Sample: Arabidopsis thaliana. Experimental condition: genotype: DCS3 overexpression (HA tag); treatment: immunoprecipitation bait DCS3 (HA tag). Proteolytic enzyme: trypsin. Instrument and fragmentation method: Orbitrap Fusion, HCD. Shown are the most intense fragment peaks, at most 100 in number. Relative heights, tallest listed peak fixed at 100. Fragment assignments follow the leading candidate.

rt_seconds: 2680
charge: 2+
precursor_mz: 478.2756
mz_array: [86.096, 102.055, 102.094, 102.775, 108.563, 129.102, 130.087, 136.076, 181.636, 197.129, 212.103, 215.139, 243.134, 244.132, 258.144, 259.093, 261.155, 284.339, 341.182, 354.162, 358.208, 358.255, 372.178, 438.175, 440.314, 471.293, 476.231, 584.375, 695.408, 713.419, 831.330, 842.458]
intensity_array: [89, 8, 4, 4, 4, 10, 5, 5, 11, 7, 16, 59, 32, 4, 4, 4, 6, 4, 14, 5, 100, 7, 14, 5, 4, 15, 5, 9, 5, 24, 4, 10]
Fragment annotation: y2 +NK (261.155); y3 +P (358.208); y4 +L (471.293); y5 +I (584.375); y6 +E (713.419); y7 +E (842.458); b2 +LE (243.134); b3 +E (372.178); b6 +ILP (695.408); y1-H2O (129.102); y1-NH3 (130.087); y2-NH3 (244.132); y3-NH3 (341.182); b3-H2O (354.162); a2 (215.139); int(PN) (212.103); int(EE) (259.093); imm L/I (86.096); imm E (102.055)
Assignment: LEEILPNK [very strong, 99%]
PTMs: none | Chemical formula: C43H74N10O14 | Explained intensity: 87%